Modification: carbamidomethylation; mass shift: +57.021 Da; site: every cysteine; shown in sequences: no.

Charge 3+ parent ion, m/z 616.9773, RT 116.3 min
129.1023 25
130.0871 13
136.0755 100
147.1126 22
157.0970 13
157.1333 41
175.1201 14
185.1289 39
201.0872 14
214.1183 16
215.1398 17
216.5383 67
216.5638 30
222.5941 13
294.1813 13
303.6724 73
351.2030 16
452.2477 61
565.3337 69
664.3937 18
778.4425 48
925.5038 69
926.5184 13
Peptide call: IAESYGATMFNVLTGFK
Certainty: 99%
Elemental formula: C85H129N19O25S | Matched intensity: 72% | Bonds covered: 9 of 16 | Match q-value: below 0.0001
What each peak is: {"y1": 147.1126, "y2": 294.1813, "y3": 351.2030, "y4": 452.2477, "y5": 565.3337, "y6": 664.3937, "y7": 778.4425, "y8": 925.5038, "b2": 185.1289, "y1-H2O": 129.1023, "y1-NH3": 130.0871, "a2": 157.1333, "int. AE": 201.0872, "int. NV": 214.1183, "int. LT": 215.1398, "Imm-Y": 136.0755}

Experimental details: Organism: Streptococcus mutans serotype C. The sample: material: cytoplasmic membrane; medium: Terleckyj defined medium; genotype: wild type. Digestion of the proteins employed trypsin. Instrument for these spectra: Q Exactive HF.